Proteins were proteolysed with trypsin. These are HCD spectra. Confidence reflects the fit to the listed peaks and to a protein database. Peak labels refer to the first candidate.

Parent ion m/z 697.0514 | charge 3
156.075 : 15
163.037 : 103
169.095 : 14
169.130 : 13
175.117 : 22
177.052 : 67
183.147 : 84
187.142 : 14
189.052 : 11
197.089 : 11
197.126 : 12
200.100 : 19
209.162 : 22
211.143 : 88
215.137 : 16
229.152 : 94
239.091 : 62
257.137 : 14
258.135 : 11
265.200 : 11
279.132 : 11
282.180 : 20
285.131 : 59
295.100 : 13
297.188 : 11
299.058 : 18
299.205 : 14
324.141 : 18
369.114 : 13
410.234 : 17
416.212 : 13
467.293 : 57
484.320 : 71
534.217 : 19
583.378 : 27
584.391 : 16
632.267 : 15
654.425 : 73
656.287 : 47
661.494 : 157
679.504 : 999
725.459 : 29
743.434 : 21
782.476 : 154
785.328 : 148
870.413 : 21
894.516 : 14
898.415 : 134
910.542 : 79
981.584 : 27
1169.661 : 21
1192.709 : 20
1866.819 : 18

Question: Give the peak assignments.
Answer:
- 175.12: y1
- 200.10: GAA internal
- 257.14: a2
- 282.18: PLA internal
- 285.13: b2
- 410.23: PLAQ internal
- 467.29: y4-NH3
- 484.32: y4
- 583.38: y5
- 654.43: y6
- 656.29: b5
- 725.46: y7
- 782.48: y8
- 785.33: b6
- 870.41: a7
- 898.42: b7
- 910.54: y9
- 981.58: y10

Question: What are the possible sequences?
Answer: HFWNAEIPLAQGAAVPLVR
Confidence: 99%

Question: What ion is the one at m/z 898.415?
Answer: The peak at m/z 898.415 belongs to b7, i.e. the first 7 residues (HFWNAEI), charge 1+.